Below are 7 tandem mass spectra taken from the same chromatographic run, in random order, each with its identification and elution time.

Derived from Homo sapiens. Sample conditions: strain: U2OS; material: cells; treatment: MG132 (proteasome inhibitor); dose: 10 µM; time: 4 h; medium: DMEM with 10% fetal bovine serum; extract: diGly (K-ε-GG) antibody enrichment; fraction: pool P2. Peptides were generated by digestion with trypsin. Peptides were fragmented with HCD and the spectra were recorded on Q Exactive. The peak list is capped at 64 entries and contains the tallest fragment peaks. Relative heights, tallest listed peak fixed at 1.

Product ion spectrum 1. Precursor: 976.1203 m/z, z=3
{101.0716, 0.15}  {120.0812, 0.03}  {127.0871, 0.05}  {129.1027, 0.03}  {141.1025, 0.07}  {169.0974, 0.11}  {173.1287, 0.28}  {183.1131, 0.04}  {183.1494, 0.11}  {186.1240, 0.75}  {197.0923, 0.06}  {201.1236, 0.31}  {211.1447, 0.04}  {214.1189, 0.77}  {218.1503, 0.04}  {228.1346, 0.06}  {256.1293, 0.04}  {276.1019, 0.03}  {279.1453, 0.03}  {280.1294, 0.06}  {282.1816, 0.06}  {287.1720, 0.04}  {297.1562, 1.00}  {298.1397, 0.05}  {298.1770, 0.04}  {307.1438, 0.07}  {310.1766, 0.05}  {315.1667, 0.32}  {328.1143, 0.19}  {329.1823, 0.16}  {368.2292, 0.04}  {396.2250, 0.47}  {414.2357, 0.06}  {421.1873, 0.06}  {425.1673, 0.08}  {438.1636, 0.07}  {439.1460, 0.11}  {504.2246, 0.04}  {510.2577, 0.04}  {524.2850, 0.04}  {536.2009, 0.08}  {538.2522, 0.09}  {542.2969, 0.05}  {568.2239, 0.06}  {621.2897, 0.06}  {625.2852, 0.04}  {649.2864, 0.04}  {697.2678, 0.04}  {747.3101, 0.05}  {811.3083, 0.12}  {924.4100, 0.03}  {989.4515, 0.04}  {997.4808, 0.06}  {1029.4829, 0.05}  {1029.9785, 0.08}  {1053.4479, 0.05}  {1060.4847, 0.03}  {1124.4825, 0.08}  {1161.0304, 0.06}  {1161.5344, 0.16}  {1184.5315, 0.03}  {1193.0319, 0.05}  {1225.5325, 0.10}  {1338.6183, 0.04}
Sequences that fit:
1) NVTVQPDDPISFM[+15.9949]QLTAK[+114.0429]NEM[+15.9949]NC[+57.0215]K (0.99)
Fragment assignments: 101.07 is imm(Q), 120.08 is imm(F), 129.10 is y1-18, 173.13 is internal VT-28, 183.11 is internal VT-18, 183.15 is internal PI-28, 186.12 is a2, 197.09 is b2-17, 201.12 is internal VT, 211.14 is internal PI, 214.12 is b2, 228.13 is internal VQ, 276.10 is y4-17^2, 287.17 is a3, 297.16 is b3-18, 298.14 is b3-17, 298.18 is internal PIS, 307.14 is y2, 315.17 is b3, 328.11 is internal PDD, 329.18 is internal TVQ, 396.23 is b4-18, 414.24 is b4, 421.19 is y3, 425.17 is internal PDDP, 504.22 is y4-64, 524.29 is b5-18, 538.25 is internal PDDPI, 542.30 is b5, 568.22 is y4, 625.29 is internal PDDPIS, 697.27 is y5, 747.31 is y6-64, 811.31 is y6, 924.41 is y14^2, 989.45 is y7-64, 997.48 is y16-64^2, 1029.48 is y16^2, 1029.98 is y16^2 iso1, 1053.45 is y7, 1060.48 is y8-64, 1124.48 is y8, 1161.03 is y19-64^2, 1161.53 is y9-64, 1193.03 is y19^2, 1225.53 is y9, 1338.62 is y10
Retention time: 72.1 min

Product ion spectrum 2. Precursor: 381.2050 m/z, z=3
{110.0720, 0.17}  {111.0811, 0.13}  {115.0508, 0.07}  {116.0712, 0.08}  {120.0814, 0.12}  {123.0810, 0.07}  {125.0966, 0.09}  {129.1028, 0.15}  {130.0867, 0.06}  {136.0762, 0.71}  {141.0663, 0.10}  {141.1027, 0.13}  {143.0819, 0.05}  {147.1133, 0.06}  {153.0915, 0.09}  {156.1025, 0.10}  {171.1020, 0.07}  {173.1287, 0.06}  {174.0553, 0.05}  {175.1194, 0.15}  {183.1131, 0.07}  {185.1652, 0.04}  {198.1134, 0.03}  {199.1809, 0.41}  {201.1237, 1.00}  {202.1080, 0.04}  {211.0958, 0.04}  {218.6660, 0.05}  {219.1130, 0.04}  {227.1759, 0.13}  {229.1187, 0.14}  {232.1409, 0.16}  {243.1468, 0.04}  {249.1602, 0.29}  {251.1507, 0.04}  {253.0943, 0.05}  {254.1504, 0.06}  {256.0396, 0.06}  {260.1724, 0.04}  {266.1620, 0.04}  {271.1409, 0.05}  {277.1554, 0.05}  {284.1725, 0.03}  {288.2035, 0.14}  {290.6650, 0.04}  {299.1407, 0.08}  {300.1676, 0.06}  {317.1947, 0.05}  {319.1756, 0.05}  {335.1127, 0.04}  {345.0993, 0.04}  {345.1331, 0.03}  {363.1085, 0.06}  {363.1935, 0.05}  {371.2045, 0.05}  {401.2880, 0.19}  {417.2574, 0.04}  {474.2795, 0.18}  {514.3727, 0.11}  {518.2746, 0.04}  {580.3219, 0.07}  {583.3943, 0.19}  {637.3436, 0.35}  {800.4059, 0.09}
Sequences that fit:
1) DILYYK[+114.0429]GR (0.99)
Fragment assignments: 136.08 is imm(Y), 175.12 is y1, 201.12 is a2, 229.12 is b2, 232.14 is y2, 319.18 is y4^2, 474.28 is y3, 637.34 is y4, 800.41 is y5
Retention time: 41.0 min

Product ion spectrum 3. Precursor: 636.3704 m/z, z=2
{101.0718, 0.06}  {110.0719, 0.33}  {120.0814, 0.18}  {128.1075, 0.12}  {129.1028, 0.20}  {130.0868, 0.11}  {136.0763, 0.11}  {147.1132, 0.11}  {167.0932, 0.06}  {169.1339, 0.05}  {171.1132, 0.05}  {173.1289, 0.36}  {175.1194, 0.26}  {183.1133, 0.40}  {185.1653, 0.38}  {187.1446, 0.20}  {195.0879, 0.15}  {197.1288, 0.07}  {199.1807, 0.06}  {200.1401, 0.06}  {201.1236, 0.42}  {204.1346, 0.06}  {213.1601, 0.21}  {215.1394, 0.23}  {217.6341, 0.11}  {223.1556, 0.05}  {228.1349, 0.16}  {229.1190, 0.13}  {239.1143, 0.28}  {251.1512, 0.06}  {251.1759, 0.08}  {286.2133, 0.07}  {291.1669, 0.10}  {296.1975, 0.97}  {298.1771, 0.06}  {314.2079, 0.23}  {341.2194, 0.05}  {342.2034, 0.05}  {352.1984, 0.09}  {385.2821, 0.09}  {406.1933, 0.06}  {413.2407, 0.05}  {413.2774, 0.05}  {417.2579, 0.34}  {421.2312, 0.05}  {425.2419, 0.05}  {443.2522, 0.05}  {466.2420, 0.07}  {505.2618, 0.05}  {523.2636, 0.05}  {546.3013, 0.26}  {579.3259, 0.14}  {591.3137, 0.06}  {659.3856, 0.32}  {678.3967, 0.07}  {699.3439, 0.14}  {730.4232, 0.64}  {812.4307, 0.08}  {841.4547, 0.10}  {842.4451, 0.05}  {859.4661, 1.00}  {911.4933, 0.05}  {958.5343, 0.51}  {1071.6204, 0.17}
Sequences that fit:
1) VTLVEAIEK[+114.0429]R (0.99)
Fragment assignments: 173.13 is a2, 175.12 is y1, 183.11 is b2-18, 185.17 is internal LV-28, 187.14 is internal TL-28, 197.13 is internal TL-18, 201.12 is b2, 213.16 is internal LV, 215.14 is internal TL, 229.12 is internal VE, 286.21 is a3, 296.20 is b3-18, 314.21 is b3, 342.20 is internal LVE, 385.28 is a4, 413.24 is internal LVEA, 413.28 is b4, 417.26 is y2, 421.23 is y6-18^2, 443.25 is internal TLVE, 546.30 is y3, 659.39 is y4, 730.42 is y5, 841.45 is y6-18, 842.45 is y6-17, 859.47 is y6, 958.53 is y7, 1071.62 is y8
Retention time: 57.3 min

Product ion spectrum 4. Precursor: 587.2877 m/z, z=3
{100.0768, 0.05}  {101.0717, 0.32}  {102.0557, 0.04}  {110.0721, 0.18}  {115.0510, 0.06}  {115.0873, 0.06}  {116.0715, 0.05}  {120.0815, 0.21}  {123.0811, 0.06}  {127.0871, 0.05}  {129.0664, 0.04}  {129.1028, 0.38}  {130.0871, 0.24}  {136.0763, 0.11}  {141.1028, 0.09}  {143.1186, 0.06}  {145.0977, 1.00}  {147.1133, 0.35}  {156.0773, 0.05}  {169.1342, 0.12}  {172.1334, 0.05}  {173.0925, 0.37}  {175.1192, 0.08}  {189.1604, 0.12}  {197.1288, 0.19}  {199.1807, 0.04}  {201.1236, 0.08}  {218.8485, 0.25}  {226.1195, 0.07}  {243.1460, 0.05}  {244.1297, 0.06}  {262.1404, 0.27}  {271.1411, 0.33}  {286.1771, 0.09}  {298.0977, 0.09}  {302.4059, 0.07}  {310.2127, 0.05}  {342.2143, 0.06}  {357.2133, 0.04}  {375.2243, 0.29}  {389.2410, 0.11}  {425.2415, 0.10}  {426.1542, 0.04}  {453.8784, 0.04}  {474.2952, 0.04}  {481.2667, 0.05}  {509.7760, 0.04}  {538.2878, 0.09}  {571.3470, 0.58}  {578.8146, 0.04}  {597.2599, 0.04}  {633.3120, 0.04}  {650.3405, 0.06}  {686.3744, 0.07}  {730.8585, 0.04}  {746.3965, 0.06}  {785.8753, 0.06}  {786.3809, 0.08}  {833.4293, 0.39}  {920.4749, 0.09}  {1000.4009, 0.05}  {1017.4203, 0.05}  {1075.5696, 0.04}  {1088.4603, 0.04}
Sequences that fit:
1) TAQC[+57.0215]HK[+114.0429]SFDPVLDK (0.99)
Fragment assignments: 101.07 is imm(Q), 110.07 is imm(H), 120.08 is imm(F), 129.10 is y1-18, 130.09 is y1-17, 145.10 is a2, 147.11 is y1, 169.13 is internal PV-28, 173.09 is b2, 197.13 is internal PV, 244.13 is y2-18, 262.14 is y2, 286.18 is y5^2, 298.10 is internal C[+57.0215]H, 310.21 is internal PVL, 357.21 is y3-18, 375.22 is y3, 425.24 is internal DPVL, 426.15 is internal QC[+57.0215]H, 474.30 is y4, 571.35 is y5, 650.34 is y10^2, 686.37 is y6, 785.88 is y12-17^2, 786.38 is y12-17^2 iso1, 920.47 is y8
Retention time: 33.5 min

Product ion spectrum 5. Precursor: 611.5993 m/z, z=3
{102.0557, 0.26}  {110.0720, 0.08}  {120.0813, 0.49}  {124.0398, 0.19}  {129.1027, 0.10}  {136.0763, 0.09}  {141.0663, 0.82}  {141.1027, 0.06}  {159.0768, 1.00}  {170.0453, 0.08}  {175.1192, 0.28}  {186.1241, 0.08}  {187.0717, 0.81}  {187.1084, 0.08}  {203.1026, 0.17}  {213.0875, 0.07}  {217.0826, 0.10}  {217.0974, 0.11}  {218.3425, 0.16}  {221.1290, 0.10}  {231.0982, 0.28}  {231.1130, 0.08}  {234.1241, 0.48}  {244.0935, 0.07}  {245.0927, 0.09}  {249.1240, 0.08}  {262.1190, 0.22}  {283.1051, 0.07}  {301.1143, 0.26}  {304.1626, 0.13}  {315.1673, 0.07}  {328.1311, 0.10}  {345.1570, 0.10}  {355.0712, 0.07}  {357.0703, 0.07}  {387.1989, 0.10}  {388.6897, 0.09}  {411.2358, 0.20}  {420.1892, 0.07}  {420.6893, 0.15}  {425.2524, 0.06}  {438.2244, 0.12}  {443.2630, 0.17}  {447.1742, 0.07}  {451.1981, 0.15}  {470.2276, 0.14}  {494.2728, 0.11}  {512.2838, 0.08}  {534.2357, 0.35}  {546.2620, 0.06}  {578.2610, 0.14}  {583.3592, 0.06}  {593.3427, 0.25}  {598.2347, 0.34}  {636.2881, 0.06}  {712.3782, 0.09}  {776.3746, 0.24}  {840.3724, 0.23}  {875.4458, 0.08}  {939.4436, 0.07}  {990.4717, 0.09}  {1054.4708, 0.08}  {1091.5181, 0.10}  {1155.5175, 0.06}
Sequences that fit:
1) GENFTETDVK[+114.0429]M[+15.9949]M[+15.9949]ER (0.99)
Fragment assignments: 102.06 is imm(E), 120.08 is imm(F), 159.08 is a2, 175.12 is y1, 187.07 is b2, 203.10 is internal TE-28, 213.09 is internal TE-18, 217.08 is internal TD, 217.10 is y3-18^2, 221.13 is internal FT-28, 231.10 is internal TE, 231.11 is internal FT-18, 234.12 is internal NF-28, 244.09 is internal EN, 249.12 is internal FT, 262.12 is internal NF, 283.11 is b3-18, 301.11 is b3, 304.16 is y2, 387.20 is y3-64, 388.69 is y5-64^2, 420.69 is y5^2, 438.22 is y6-64^2, 447.17 is internal TETD, 451.20 is y3, 470.23 is y6^2, 534.24 is y4-64, 546.26 is y8-64^2, 578.26 is y8^2, 598.23 is y4, 636.29 is internal VK[+114.0429]M[+15.9949]M[+15.9949], 776.37 is y5-64, 840.37 is y5, 875.45 is y6-64, 939.44 is y6, 990.47 is y7-64, 1054.47 is y7, 1091.52 is y8-64, 1155.52 is y8
Retention time: 31.0 min

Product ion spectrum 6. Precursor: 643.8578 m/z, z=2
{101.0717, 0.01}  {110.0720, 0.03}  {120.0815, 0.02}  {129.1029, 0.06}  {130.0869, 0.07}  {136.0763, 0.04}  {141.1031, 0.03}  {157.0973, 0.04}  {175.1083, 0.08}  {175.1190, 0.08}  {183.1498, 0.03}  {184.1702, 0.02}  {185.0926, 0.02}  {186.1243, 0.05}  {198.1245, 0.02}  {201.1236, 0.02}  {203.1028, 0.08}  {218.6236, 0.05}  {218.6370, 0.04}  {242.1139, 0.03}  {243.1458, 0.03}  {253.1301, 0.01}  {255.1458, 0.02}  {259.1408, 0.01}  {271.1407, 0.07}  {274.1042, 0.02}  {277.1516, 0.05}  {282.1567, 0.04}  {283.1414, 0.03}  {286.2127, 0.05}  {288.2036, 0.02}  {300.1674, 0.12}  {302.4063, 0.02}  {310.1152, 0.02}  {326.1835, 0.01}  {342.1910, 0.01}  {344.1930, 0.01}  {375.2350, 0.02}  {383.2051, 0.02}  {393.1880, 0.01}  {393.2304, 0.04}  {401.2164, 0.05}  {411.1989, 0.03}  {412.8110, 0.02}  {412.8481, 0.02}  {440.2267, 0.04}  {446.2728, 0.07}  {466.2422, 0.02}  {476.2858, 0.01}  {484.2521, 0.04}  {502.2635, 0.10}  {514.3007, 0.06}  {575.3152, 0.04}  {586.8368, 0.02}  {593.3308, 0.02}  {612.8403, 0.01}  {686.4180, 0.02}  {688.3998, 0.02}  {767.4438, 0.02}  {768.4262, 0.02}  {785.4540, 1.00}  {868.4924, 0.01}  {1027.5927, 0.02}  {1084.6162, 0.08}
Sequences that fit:
1) TTGK[+114.0429]PIEASIR (0.99)
Fragment assignments: 175.11 is a2, 175.12 is y1, 185.09 is b2-18, 201.12 is internal SI, 203.10 is b2, 242.11 is b3-18, 288.20 is y2, 300.17 is internal GK[+114.0429], 375.24 is y3, 383.21 is internal TGK[+114.0429]-18, 393.23 is y7^2, 401.22 is internal TGK[+114.0429], 446.27 is y4, 484.25 is b4-18, 502.26 is b4, 514.30 is y8^2, 575.32 is y5, 593.33 is y10^2, 688.40 is y6, 767.44 is y7-18, 768.43 is y7-17, 785.45 is y7, 1027.59 is y8, 1084.62 is y9
Retention time: 29.9 min

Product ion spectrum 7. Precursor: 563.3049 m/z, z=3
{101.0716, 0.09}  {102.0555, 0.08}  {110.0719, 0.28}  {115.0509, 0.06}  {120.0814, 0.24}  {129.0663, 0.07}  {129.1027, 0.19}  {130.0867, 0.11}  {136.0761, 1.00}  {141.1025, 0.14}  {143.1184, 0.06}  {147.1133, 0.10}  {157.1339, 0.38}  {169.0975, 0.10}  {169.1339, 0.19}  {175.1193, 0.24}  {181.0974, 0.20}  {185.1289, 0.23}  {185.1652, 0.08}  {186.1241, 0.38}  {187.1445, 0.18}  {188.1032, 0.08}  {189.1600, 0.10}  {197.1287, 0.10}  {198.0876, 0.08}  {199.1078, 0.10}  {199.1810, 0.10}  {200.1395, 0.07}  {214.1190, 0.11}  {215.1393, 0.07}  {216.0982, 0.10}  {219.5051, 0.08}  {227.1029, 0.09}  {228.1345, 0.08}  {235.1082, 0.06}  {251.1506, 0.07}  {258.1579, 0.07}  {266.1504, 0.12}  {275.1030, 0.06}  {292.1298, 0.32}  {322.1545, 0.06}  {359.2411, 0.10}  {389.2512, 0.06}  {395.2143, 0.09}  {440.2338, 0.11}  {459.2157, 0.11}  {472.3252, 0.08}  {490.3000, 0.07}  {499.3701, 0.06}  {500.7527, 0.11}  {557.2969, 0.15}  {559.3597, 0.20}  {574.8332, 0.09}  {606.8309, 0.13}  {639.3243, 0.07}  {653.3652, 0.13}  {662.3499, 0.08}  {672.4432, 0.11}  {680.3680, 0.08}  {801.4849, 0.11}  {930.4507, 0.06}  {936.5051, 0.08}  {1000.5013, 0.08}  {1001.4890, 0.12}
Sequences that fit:
1) LAYQVLAEK[+114.0429]VHM[+15.9949]R (0.99)
Fragment assignments: 101.07 is imm(Q), 102.06 is imm(E), 110.07 is imm(H), 136.08 is imm(Y), 157.13 is a2, 175.12 is y1, 185.13 is b2, 258.16 is y2-64, 322.15 is y2, 395.21 is y3-64, 459.22 is y3, 500.75 is y7^2, 557.30 is y8^2, 574.83 is y9-64^2, 606.83 is y9^2, 662.35 is y10-17^2, 936.51 is y7-64, 1000.50 is y7
Retention time: 54.8 min